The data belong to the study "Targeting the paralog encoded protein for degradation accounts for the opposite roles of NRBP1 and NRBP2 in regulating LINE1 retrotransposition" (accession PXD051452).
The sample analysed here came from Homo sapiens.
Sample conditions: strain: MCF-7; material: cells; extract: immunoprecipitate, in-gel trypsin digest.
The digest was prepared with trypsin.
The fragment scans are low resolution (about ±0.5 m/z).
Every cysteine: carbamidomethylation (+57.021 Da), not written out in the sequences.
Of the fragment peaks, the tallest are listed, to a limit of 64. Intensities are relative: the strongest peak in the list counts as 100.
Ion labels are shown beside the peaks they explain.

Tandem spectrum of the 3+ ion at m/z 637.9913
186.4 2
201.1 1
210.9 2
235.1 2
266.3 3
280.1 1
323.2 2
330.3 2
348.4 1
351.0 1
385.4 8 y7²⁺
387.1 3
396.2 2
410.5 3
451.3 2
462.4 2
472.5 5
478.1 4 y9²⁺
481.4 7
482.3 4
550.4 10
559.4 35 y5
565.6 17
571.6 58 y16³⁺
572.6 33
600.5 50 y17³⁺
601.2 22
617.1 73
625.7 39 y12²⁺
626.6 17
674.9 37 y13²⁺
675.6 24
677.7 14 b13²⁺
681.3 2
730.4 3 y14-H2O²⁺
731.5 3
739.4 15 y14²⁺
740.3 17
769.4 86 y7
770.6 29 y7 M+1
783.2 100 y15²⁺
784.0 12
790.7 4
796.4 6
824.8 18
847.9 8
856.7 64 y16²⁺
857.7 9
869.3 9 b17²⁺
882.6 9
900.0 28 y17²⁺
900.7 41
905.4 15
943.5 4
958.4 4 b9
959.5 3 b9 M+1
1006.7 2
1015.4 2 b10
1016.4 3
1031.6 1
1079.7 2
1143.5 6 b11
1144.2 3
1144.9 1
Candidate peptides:
- ISM(ox)SEVASHGKPLPSAER	almost certain, 99%
Theoretical neutral mass: 1910.9520 Da
Precursor mass error: +0.0 ppm
Intensity explained: 60%
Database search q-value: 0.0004
Residues the ladder does not order: A7-H9, P12-L13, P14-E17